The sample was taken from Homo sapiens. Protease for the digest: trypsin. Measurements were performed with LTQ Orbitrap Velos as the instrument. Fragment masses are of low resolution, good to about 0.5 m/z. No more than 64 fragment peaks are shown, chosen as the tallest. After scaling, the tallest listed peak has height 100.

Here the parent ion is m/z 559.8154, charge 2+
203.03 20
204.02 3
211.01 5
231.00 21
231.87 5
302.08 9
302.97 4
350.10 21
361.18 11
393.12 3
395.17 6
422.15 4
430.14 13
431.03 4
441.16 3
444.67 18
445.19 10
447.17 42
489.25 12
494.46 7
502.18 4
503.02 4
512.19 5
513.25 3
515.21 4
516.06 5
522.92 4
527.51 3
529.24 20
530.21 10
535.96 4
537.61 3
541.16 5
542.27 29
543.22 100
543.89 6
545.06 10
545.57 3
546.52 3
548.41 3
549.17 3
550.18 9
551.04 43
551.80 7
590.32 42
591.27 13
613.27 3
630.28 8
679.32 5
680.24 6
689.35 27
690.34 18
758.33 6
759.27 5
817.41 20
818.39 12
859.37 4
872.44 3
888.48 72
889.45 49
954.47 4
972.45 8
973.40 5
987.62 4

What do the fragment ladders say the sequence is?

Taking the precursor at m/z 559.8154 with its charge of 2+, we get a neutral mass of 1117.616 Da.

y series, C-terminal end first, starting from the mass of water plus a proton (19.018):
y 361.18: +342.16 = maybe R + W; order not shown
y 489.25: +128.07 = K/Q
y 590.32: +101.07 = T
y 689.35: +99.03 = V
y 817.41: +128.06 = K/Q
y 888.48: +71.07 = A
y 987.62: +99.14 = V
Remainder from the last y ion to MH+: 131.00 = M

Reading the b ions from the N-terminus, with a proton (1.007) as the start:
b2 231.00: +229.99 = maybe D + D, or E + T, or M + V; order not shown
b3 302.08: +71.08 = A
b4 430.14: +128.06 = K/Q
b5 529.24: +99.10 = V
b6 630.28: +101.04 = T
b7 758.33: +128.05 = K/Q
b8 859.37: +101.04 = T
b9 972.45: +113.08 = L/I
MH+ minus water minus the last b ion: 128.16 = K/Q

The matching sequence is MVAQVTQTLK, which has a calculated mass of 1117.617 Da. The ladders do not distinguish L from I or K from Q.

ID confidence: 0.99
Fragment assignments:
361.18,y3
489.25,y4
590.32,y5
689.35,y6
817.41,y7
888.48,y8
444.67,y8^2
987.62,y9
231.00,b2
302.08,b3
430.14,b4
529.24,b5
630.28,b6
758.33,b7
859.37,b8
972.45,b9
512.19,b5-NH3
613.27,b6-NH3
954.47,b9-H2O
203.03,a2
551.04,p-H2O^2
431.03,b4+i
591.27,y5+i
818.39,y7+i
889.45,y8+i
973.40,b9+i